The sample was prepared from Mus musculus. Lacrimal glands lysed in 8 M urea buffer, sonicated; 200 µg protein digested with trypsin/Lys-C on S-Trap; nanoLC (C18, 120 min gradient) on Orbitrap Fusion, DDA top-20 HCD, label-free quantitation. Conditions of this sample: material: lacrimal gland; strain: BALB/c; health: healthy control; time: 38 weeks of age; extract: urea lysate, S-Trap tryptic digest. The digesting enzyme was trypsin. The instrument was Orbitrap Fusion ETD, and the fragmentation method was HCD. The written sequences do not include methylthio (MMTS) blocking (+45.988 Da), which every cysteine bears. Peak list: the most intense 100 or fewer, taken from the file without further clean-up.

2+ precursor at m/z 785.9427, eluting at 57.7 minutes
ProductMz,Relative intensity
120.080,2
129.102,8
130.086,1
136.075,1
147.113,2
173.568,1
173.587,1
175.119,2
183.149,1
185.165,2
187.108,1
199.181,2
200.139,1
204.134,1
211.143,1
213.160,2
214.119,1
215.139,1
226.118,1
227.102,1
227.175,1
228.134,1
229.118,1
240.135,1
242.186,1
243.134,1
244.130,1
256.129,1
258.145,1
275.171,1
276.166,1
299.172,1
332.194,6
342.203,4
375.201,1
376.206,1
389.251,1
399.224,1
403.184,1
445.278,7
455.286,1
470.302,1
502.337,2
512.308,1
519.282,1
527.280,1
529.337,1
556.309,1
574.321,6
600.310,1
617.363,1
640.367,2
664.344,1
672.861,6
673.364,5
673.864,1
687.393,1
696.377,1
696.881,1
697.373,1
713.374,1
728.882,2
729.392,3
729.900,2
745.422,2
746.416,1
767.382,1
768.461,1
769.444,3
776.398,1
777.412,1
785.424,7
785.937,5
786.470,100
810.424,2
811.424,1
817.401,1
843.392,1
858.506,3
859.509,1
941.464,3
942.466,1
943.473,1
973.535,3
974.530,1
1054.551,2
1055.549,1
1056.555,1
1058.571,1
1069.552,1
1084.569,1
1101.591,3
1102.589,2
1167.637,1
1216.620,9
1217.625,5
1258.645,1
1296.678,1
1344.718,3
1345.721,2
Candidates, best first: {"ILKDQDLQDILTR": "99%"}
PTMs: none | Chemical formula: C68H119N19O23 | Precursor mass error: -1.1 ppm | Intensity explained: 24% | Bonds covered: 12 of 12 | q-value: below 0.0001 | Observed mass: 1569.871 Da | Stretches of unproven order: none
Interpreted peaks:
| m/z | ion |
|---|---|
| 175.119 | y1 |
| 276.166 | y2 |
| 389.251 | y3 |
| 502.337 | y4 |
| 617.363 | y5 |
| 745.422 | y6 |
| 858.506 | y7 |
| 973.535 | y8 |
| 1101.591 | y9 |
| 1216.620 | y10 |
| 1344.718 | y11 |
| 672.861 | y11^2 |
| 729.392 | y12^2 |
| 227.175 | b2 |
| 470.302 | b4 |
| 713.374 | b6 |
| 1069.552 | b9 |
| 1084.569 | y9-NH3 |
| 600.310 | y10-NH3^2 |
| 664.344 | y11-NH3^2 |
| 199.181 | a2 |
| 342.203 | int. DIL |
| 673.364 | y11^2 iso1 |
| 673.864 | y11^2 iso2 |
| 859.509 | y7 iso1 |
| 974.530 | y8 iso1 |
| 1102.589 | y9 iso1 |
| 1217.625 | y10 iso1 |
| 1345.721 | y11 iso1 |